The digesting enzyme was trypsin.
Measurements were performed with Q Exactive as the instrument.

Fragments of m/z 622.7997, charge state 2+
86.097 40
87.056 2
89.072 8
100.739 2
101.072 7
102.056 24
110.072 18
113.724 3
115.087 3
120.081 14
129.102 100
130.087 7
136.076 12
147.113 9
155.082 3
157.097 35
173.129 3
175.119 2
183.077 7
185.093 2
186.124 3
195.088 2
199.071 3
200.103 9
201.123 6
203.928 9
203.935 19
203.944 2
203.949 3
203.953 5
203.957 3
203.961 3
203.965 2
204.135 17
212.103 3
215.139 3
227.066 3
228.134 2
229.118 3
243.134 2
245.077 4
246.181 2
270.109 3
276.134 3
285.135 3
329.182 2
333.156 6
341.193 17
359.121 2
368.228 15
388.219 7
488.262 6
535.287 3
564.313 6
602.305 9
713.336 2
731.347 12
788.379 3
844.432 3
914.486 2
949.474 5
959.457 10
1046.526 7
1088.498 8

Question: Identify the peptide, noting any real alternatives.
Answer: GVEDLENFHGK
Assignment confidence: 0.99
Runners-up: none

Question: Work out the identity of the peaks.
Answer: 147.113 y1, 204.135 y2, 341.193 y3, 488.262 y4, 602.305 y5, 731.347 y6, 844.432 y7, 959.457 y8, 1088.498 y9, 157.097 b2, 130.087 y1-NH3, 186.124 y2-H2O, 713.336 y6-H2O, 129.102 a2, 195.088 internal HG, 201.123 internal VE-CO, 215.139 internal LE-CO, 227.066 internal ED-H2O, 229.118 internal VE, 243.134 internal LE, 245.077 internal ED, 285.135 internal FH, 86.097 imm(L/I), 87.056 imm(N), 102.056 imm(E), 110.072 imm(H), 120.081 imm(F)

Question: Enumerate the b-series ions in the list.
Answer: b2.

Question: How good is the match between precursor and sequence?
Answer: From the calculated m/z, 622.7989, an error of +1.2 ppm follows.

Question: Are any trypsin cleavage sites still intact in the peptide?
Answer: Missed cleavages: none.

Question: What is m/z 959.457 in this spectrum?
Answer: m/z 959.457 is assigned as y8, that is, the last 8 residues (DLENFHGK), charge 1+.